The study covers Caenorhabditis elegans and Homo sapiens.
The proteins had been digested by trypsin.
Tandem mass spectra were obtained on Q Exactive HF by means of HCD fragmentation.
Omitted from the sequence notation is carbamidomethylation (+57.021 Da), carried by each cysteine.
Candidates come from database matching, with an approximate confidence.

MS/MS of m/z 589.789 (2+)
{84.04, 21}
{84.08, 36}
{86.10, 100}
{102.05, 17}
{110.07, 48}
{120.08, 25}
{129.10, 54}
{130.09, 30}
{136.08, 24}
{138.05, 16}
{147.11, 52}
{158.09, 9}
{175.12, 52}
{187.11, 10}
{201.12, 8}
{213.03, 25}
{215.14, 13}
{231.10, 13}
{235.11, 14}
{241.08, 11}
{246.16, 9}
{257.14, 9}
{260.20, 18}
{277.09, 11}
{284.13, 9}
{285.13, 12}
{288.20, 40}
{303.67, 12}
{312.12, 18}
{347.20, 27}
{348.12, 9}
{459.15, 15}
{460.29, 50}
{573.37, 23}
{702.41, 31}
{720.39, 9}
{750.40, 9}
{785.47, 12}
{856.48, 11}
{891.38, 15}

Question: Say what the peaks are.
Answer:
ion	m/z
Imm-E-H2O	84.04
Imm-L/I	86.10
a1	102.05
y1-NH3	158.09
y1	175.12
LT internal	215.14
a2	231.10
b2-H2O	241.08
y2	246.16
M[Oxidation]E internal	277.09
b3-H2O	312.12
y3	347.20
EAM[Oxidation] internal	348.12
b4-H2O	459.15
y4	460.29
y5	573.37
y6	702.41
y8-CH4SO	856.48

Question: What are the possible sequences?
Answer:
  EEAM[Oxidation]EILTAR (prob. 99%)

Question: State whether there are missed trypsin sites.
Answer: No.